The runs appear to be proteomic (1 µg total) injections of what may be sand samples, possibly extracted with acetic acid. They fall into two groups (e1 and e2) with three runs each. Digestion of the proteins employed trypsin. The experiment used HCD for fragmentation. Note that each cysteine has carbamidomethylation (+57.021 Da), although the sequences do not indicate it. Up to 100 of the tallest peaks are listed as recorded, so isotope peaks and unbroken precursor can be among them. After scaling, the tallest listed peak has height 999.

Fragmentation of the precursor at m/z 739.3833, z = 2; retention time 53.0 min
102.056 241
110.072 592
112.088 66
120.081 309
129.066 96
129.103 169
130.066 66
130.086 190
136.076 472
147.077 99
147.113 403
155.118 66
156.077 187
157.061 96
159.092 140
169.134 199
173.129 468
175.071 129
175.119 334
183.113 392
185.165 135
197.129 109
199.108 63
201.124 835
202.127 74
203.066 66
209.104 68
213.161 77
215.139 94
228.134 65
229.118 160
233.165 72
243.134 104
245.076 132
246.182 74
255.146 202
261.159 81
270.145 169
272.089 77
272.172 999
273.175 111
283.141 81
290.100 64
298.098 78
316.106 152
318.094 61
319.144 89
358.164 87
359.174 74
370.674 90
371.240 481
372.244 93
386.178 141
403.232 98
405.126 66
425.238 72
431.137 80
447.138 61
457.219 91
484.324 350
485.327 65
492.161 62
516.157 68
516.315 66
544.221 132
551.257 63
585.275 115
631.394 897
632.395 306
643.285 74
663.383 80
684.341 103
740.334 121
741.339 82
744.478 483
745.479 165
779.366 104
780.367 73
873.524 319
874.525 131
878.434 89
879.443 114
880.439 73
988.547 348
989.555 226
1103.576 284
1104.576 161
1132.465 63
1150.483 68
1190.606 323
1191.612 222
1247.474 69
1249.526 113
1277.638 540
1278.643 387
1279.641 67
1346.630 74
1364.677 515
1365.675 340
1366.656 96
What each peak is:
| m/z | ion |
|---|---|
| 175.119 | y1 |
| 272.172 | y2 |
| 371.240 | y3 |
| 484.324 | y4 |
| 631.394 | y5 |
| 744.478 | y6 |
| 873.524 | y7 |
| 988.547 | y8 |
| 1103.576 | y9 |
| 1190.606 | y10 |
| 1277.638 | y11 |
| 1364.677 | y12 |
| 201.124 | b2 |
| 255.146 | y2-17 |
| 183.113 | b2-18 |
| 270.145 | b3-18 |
| 173.129 | a2 |
| 147.077 | SS-28 internal |
| 157.061 | SS-18 internal |
| 169.134 | VP-28 internal |
| 175.071 | SS internal |
| 185.165 | LV-28 internal |
| 197.129 | VP internal |
| 203.066 | SD internal |
| 213.161 | LV internal |
| 215.139 | EI-28 internal |
| 233.165 | IF-28 internal |
| 243.134 | EI internal |
| 245.076 | DE internal |
| 261.159 | IF internal |
| 272.089 | SSD-18 internal |
| 290.100 | SSD internal |
| 318.094 | SDD internal |
| 358.164 | DEI internal |
| 405.126 | SSDD internal |
| 447.138 | SDDE internal |
| 102.056 | immonium E |
| 112.088 | immonium R-17 |
| 120.081 | immonium F |
| 202.127 | b2 13C |
| 273.175 | y2 13C |
| 372.244 | y3 13C |
| 485.327 | y4 13C |
| 632.395 | y5 13C |
| 745.479 | y6 13C |
| 874.525 | y7 13C |
| 989.555 | y8 13C |
| 1104.576 | y9 13C |
| 1191.612 | y10 13C |
| 1278.643 | y11 13C |
| 1279.641 | y11 13C2 |
| 1365.675 | y12 13C |
Match: ISSSDDEIFLVPR
Probability correct: 0.99
Modifications: none
Elemental formula: C65H104N16O23
Theoretical neutral mass: 1476.7460 Da
Precursor mass error: +4.1 ppm
Bond coverage: 12 of 12
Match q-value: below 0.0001
Neutral mass: 1476.752 Da
Order taken from the database: none